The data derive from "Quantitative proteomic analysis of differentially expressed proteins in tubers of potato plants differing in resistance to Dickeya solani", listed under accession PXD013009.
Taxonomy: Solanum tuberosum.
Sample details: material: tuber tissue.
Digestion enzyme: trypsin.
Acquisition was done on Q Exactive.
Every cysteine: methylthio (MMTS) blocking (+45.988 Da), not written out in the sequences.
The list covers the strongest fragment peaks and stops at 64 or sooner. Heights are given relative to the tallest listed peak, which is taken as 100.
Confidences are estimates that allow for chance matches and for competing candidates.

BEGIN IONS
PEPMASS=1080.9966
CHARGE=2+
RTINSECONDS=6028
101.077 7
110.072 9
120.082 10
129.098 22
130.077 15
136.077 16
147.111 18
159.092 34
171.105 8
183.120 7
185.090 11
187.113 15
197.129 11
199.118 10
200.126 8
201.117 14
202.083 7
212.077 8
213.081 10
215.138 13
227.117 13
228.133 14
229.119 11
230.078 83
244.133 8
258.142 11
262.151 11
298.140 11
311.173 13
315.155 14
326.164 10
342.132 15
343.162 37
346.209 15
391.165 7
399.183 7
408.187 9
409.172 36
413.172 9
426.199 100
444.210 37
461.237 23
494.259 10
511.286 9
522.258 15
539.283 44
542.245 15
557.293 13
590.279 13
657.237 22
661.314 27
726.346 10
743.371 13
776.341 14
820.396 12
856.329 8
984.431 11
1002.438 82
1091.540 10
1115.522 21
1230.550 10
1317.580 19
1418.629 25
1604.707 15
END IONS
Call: DNLTLWTSDLPEDAEDAQK, 0.99
Molecular formula: C92H141N23O37
Share of listed intensity explained: 66%
Precursor neutral mass: 2159.979 Da
Fragment matches: 147.111 (y1), 159.092 (W immonium), 197.129 (internal LT-H2O), 202.083 (a2), 215.138 (internal LT), 228.133 (internal NL), 229.119 (internal DL), 230.078 (b2), 258.142 (y2-NH3), 342.132 (internal PED), 343.162 (b3), 346.209 (y3), 426.199 (b4-H2O), 444.210 (b4), 461.237 (y4), 539.283 (b5-H2O), 557.293 (b5), 590.279 (y5), 657.237 (internal PEDAED), 661.314 (y6), 726.346 (b6-NH3), 743.371 (b6), 776.341 (y7), 984.431 (y9-H2O), 1002.438 (y9), 1115.522 (y10), 1230.550 (y11), 1317.580 (y12), 1418.629 (y13), 1604.707 (y14)